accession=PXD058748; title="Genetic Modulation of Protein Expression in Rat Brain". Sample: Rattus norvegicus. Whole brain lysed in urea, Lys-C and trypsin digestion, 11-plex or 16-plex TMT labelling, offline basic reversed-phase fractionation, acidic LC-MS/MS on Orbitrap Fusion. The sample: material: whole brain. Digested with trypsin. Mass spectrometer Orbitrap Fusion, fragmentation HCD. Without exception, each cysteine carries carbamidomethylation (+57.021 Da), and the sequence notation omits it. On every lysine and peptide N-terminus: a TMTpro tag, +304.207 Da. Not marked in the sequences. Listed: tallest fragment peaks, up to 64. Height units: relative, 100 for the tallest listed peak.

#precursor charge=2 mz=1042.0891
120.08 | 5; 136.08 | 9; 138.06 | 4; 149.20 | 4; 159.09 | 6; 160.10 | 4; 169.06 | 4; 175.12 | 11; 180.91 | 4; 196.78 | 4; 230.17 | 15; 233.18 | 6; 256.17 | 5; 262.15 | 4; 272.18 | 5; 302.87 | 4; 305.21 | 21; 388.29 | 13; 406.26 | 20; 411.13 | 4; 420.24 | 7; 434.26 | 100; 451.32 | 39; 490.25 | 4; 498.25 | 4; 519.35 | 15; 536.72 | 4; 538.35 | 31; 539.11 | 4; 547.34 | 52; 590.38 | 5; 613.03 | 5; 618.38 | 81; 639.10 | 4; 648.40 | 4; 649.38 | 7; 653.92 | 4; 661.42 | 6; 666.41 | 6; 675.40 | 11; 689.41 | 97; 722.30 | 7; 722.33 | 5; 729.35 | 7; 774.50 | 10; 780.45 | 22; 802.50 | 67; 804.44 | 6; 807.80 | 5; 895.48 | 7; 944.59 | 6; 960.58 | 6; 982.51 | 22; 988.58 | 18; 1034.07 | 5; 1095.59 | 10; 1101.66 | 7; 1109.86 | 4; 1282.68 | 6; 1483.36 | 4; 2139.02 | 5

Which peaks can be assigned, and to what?
451.32 (y1 +K), 538.35 (y2 +S), 666.41 (y3 +Q), 780.45 (y4 +N), 895.48 (y5 +D), 982.51 (y6 +S), 1095.59 (y7 +L), 434.26 (b1 +E), 547.34 (b2 +L), 618.38 (b3 +A), 689.41 (b4 +A), 802.50 (b5 +L), 988.58 (b6 +W), 1101.66 (b7 +L), 648.40 (y3-H2O), 649.38 (y3-NH3), 406.26 (a1), 519.35 (a2), 590.38 (a3), 661.42 (a4), 774.50 (a5), 960.58 (a6), 256.17 (internal LAA), 159.09 (imm W), 305.21 (tag ion)

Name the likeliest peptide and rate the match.
ELAALWLSDNQSK
Assignment confidence: very high, 99%

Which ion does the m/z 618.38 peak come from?
For m/z 618.38, the assignment is b3: the first 3 residues (ELA), charge 1+.